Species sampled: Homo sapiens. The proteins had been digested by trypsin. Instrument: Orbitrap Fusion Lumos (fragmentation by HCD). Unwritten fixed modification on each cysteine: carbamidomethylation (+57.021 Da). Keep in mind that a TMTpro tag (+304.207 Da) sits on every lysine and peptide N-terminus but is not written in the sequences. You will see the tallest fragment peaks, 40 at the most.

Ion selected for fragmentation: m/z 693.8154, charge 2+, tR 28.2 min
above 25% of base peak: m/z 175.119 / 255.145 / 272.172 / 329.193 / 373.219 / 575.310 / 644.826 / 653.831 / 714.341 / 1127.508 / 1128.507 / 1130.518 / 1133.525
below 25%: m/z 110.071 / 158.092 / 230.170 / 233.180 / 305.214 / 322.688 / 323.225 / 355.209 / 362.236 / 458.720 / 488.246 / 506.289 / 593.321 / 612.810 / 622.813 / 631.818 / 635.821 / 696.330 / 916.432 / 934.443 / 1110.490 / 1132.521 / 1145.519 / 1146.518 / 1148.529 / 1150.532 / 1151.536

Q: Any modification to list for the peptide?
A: Yes. Modification(s): phosphorylation on S4.

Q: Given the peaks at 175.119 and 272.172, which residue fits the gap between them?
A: Delta = 97.053; match: proline (P) (residue mass 97.053).

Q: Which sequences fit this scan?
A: GSGS[+79.9663]PEDTPR
How sure: firm, 99%
Could also be: n/a

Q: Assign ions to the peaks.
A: 175.119: y1, 272.172: y2, 373.219: y3, 488.246: y4, 714.341: y6, 362.236: b1, 506.289: b3, 158.092: y1-NH3, 255.145: y2-NH3, 355.209: y3-H2O, 696.330: y6-H2O, 575.310: b4-H3PO4, 916.432: b7-H3PO4, 644.826: precursor-H3PO4 2+, 305.214: tag ion

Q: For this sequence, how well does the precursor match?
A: The mass error is +1.0 ppm, as the calculated m/z is 693.8147.